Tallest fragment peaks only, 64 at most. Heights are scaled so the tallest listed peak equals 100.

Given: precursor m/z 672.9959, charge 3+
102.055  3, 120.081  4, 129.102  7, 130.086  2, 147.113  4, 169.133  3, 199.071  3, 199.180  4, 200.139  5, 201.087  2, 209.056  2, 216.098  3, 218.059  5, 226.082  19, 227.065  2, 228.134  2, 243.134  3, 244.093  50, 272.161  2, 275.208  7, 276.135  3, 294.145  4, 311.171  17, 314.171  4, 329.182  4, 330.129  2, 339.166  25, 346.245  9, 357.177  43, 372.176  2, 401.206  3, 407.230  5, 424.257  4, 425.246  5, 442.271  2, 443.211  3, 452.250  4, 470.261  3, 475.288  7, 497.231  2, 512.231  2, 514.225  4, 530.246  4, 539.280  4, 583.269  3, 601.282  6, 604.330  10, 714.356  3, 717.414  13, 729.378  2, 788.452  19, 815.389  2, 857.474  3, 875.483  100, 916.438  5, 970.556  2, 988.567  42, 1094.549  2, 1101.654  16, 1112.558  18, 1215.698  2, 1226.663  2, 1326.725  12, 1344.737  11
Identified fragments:
147.11 y1
514.23 y4
815.39 y7
916.44 y8
1112.56 y10
218.06 b2
129.10 y1-H2O
130.09 y1-NH3
1094.55 y10-H2O
102.06 imm. E
120.08 imm. F
Match: GC(cam)FQAEIVPVTTTVHDDK
Probability: 0.90
Modified residues: carbamidomethylation on C2
Chemical formula: C87H137N23O30S
Theoretical neutral mass: 2015.9622 Da
Intensity explained: 10%
Bond coverage: 6 of 17
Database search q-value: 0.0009
Observed mass: 2015.966 Da
Order taken from the database: G1-C2, F3-V8, P9-V10, T12-V14, H15-D17

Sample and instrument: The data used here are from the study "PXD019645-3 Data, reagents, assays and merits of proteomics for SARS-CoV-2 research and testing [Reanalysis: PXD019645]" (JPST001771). Sample conditions: material: cells. Cleaved with trypsin. Measured on Orbitrap Fusion Lumos.